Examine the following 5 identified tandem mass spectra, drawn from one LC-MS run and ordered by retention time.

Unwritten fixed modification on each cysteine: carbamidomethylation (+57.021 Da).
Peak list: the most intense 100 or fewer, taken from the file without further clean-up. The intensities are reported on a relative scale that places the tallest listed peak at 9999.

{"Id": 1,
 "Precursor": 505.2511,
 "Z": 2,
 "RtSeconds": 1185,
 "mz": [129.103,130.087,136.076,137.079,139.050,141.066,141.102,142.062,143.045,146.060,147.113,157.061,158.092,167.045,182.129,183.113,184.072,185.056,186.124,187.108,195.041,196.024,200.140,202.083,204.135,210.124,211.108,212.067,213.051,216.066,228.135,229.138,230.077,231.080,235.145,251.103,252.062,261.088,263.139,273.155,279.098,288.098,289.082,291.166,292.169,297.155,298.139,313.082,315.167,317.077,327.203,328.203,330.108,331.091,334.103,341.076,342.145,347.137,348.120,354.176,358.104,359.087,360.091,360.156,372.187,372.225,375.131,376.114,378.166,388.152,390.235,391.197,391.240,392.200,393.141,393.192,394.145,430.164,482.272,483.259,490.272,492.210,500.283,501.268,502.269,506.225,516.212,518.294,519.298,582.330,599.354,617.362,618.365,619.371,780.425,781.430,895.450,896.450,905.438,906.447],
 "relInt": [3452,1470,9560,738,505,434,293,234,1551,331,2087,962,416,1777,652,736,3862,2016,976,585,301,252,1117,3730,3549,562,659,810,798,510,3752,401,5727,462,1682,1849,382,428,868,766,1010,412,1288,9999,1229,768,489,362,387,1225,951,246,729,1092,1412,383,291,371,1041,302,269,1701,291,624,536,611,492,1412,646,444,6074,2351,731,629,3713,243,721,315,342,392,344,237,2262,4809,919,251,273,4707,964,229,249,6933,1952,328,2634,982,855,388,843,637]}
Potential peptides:
  NDYVQVSGK - near certain, 99%
Peak labels: 291.166 is y3, 136.076 is immonium Y, 617.362 is y6, 390.235 is y4, 230.077 is b2, 501.268 is y5-NH3, 518.294 is y5, 228.135 is VQ internal, 202.083 is a2, 393.141 is b3, 204.135 is y2, 129.103 is y1-H2O, 780.425 is y7, 391.197 is YVQ internal, 500.283 is y5-H2O, 147.113 is y1, 618.365 is y6 isotope, 251.103 is DY-CO internal, 235.145 is YV-CO internal, 130.087 is y1-NH3, 376.114 is b3-NH3, 292.169 is y3 isotope, 200.140 is VQ-CO internal, 279.098 is DY internal, 781.430 is y7 isotope, 186.124 is y2-H2O, 519.298 is y5 isotope, 327.203 is VQV internal, 502.269 is y5-NH3 isotope, 263.139 is YV internal, 895.450 is y8, 212.067 is b2-H2O, 213.051 is b2-NH3, 297.155 is QVS-H2O internal, 273.155 is y3-H2O, 137.079 is immonium Y isotope, 391.240 is y4 isotope, 394.145 is b3 isotope, 378.166 is DYV internal, 392.200 is YVQ internal isotope, 372.225 is y4-H2O, 187.108 is y2-NH3, 372.187 is QVSG internal, 375.131 is b3-H2O, 231.080 is b2 isotope, 229.138 is VQ internal isotope, 896.450 is y8 isotope, 315.167 is QVS internal, 619.371 is y6 2nd isotope, 506.225 is DYVQ internal, 599.354 is y6-H2O, 328.203 is VQV internal isotope, 492.210 is b4

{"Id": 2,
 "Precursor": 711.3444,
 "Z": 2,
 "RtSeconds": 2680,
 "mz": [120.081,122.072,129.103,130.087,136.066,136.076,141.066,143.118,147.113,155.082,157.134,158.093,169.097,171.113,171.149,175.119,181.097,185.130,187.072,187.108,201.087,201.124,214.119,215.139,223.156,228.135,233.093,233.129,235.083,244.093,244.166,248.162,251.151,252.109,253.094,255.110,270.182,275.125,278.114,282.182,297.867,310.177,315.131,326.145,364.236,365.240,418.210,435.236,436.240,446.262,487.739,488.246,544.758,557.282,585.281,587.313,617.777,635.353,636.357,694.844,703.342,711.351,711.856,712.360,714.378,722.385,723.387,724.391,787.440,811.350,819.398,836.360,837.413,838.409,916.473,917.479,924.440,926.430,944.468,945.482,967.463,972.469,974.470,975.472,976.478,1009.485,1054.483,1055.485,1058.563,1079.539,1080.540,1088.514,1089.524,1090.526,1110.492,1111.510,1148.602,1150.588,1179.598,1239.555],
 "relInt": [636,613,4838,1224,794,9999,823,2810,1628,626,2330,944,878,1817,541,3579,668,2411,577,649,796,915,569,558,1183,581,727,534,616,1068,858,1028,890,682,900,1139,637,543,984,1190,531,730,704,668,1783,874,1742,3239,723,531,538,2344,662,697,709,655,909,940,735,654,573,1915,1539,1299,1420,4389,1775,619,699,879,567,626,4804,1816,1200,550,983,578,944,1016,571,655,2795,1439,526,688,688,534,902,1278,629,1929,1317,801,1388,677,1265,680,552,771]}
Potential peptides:
  GLYNHDSSLPYR - near certain, 99%
Peak labels: 136.076 is immonium Y, 837.413 is y7, 722.385 is y6, 175.119 is y1, 435.236 is y3, 143.118 is a2, 974.470 is y8, 1088.514 is y9, 171.113 is b2, 838.409 is y7 isotope, 723.387 is y6 isotope, 418.210 is y3-NH3, 975.472 is y8 isotope, 1089.524 is y9 isotope, 158.093 is y1-NH3, 635.353 is y5, 617.777 is y10-NH3^2+, 1090.526 is y9 2nd isotope, 636.357 is y5 isotope, 436.240 is y3 isotope, 585.281 is b5, 557.282 is a5, 544.758 is y9^2+, 724.391 is y6 2nd isotope, 819.398 is y7-H2O, 487.739 is y8^2+, 976.478 is y8 2nd isotope

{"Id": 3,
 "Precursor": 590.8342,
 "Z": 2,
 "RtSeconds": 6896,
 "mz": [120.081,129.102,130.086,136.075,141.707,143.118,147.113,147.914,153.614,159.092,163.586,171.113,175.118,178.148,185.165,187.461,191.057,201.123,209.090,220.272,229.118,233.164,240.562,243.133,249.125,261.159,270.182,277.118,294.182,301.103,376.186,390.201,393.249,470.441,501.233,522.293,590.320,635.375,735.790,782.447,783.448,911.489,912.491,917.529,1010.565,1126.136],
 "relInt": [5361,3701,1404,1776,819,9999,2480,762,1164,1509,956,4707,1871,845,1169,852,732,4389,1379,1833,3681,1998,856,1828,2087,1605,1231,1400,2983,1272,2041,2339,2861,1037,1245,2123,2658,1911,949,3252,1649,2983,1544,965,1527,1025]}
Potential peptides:
  GLVEFIEVFK - near certain, 99%
Peak labels: 143.118 is a2, 120.081 is immonium F, 171.113 is b2, 201.123 is VE-CO internal, 129.102 is y1-H2O, 229.118 is VE internal, 782.447 is y6, 294.182 is y2, 911.489 is y7, 393.249 is y3, 147.113 is y1, 390.201 is EFI internal, 522.293 is y4, 249.125 is EF-CO internal, 376.186 is VEF internal, 233.164 is FI-CO internal, 635.375 is y5, 243.133 is IE internal, 783.448 is y6 isotope, 261.159 is FI internal, 912.491 is y7 isotope, 1010.565 is y8, 130.086 is y1-NH3, 277.118 is EF internal, 270.182 is b3

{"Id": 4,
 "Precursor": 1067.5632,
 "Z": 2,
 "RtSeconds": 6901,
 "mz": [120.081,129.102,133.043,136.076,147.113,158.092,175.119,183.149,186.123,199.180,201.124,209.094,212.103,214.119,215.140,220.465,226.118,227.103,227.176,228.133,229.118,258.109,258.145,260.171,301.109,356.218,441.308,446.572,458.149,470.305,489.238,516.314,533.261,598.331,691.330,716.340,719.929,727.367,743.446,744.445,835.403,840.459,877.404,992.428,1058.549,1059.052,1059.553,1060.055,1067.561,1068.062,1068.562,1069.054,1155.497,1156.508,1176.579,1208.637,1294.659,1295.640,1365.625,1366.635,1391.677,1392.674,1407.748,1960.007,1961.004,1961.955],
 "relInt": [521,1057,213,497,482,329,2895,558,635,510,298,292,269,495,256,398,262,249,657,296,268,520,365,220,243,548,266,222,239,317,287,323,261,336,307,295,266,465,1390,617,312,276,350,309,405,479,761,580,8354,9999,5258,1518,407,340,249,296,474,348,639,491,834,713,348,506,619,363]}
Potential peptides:
  NVIRDELSTFTDNILIDR - very likely, 90%
Peak labels: 1068.062 is precursor^2+ isotope, 1067.561 is precursor^2+, 1068.562 is precursor^2+ 2nd isotope, 175.119 is y1, 1069.054 is precursor^2+ 3rd isotope, 743.446 is y6, 1391.677 is b12, 1059.553 is precursor-H2O^2+ 2nd isotope, 1392.674 is b12 isotope, 227.176 is IL internal, 186.123 is a2, 1961.004 is b17 isotope, 744.445 is y6 isotope, 1060.055 is precursor-H2O^2+ 3rd isotope, 120.081 is immonium F, 199.180 is IL-CO internal, 1960.007 is b17, 214.119 is b2, 1059.052 is precursor-H2O^2+ isotope, 1294.659 is y11, 727.367 is b6, 1058.549 is precursor-H2O^2+, 1407.748 is y12, 598.331 is b5, 158.092 is y1-NH3, 516.314 is y4, 201.124 is LS internal, 228.133 is NI internal, 840.459 is b7, 229.118 is ID internal

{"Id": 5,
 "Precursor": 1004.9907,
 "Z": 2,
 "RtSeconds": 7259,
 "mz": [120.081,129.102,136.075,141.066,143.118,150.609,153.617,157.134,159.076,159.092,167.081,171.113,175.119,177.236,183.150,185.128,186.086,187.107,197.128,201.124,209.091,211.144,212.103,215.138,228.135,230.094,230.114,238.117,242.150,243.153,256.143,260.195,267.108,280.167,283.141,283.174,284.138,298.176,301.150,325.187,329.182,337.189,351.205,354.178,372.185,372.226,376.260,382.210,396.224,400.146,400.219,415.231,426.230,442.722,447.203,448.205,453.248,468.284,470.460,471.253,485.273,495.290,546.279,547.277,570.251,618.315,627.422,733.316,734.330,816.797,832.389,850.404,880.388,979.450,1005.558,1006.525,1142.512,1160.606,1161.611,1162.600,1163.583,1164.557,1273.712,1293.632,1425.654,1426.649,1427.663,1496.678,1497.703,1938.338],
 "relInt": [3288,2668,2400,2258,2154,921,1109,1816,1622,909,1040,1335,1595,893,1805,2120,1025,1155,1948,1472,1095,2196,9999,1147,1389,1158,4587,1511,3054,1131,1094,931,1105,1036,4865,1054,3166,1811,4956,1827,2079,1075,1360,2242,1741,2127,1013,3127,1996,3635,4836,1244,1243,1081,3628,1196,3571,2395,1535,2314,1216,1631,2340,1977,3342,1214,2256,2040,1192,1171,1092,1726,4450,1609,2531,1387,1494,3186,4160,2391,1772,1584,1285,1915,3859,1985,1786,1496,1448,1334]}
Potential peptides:
  GTAVAIAPWYVFYGLHED - near certain, 99%
Peak labels: 212.103 is b3-H2O, 400.219 is b5, 230.114 is b3, 880.388 is y7, 1425.654 is y11, 400.146 is y3, 447.203 is PWY internal, 570.251 is y5, 120.081 is immonium F, 382.210 is b5-H2O, 242.150 is AVA internal, 136.075 is immonium Y, 141.066 is b2-H2O, 372.226 is a5, 329.182 is b4, 733.316 is y6, 1426.649 is y11 isotope, 1427.663 is y11 2nd isotope, 495.290 is b6-H2O, 159.076 is b2, 979.450 is y8, 1496.678 is y12, 1142.512 is y9, 448.205 is PWY internal isotope, 243.153 is AVA internal isotope, 159.092 is immonium W

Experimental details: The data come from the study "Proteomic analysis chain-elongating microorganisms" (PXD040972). The sample: organism: Clostridium kluyveri-dominated enrichment culture; material: cell pellet; medium: mineral medium. Enzymatic digestion was performed using trypsin. Spectra from Q Exactive, fragmentation method HCD.